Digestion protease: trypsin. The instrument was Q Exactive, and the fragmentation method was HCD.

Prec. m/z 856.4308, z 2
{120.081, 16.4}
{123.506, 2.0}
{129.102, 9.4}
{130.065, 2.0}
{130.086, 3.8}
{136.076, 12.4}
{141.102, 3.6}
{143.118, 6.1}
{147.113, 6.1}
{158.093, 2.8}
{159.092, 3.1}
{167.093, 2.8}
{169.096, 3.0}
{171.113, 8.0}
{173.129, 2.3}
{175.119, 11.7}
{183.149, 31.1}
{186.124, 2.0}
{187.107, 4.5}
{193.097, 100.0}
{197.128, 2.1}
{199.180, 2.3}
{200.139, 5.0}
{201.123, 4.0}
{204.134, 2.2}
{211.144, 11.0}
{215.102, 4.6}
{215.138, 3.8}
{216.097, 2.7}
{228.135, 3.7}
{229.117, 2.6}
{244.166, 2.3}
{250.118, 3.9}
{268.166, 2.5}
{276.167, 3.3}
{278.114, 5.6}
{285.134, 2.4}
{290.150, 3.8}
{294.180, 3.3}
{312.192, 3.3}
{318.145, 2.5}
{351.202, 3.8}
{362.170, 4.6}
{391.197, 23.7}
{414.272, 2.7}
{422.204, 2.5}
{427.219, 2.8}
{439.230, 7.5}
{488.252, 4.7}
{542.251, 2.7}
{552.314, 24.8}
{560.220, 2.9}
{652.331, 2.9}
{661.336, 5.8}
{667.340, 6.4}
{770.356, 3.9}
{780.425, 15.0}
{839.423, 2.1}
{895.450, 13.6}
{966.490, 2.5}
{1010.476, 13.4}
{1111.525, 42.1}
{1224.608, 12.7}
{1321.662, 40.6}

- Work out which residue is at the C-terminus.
  Arginine (R)

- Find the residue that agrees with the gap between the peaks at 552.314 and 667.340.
  The gap amounts to 115.026; the matching residue is aspartate (D) at residue mass 115.027.

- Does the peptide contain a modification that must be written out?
  Yes, carbamidomethylation on the N-terminus.

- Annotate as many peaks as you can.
  y9 (1111.53), y11 (1321.66), internal PI-CO (183.15), y4 (552.31), b3 (391.20), y6 (780.43), y7 (895.45), y8 (1010.48), y10 (1224.61), immonium Y (136.08), y1 (175.12), internal PI (211.14), b1 (171.11), y3 (439.23), y5 (667.34), a1 (143.12), y11^2 (661.34), a2 (200.14), b4 (488.25), internal DL-CO (201.12), internal IT (215.14), b2 (228.14), y2 (276.17), internal PIT (312.19), internal PIT-H2O (294.18), y11-H2O^2 (652.33), y1-NH3 (158.09), internal PITD (427.22), internal DL (229.12), internal GYP (318.15), y3-NH3 (422.20), internal IT-H2O (197.13)

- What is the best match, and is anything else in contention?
  (+57.02)-LGYPITDDLDIYTR, strong

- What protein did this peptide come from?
  Outer membrane protein A (ompA, P0A911), residues 104 to 117.

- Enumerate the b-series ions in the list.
  b1, b2, b3 and b4.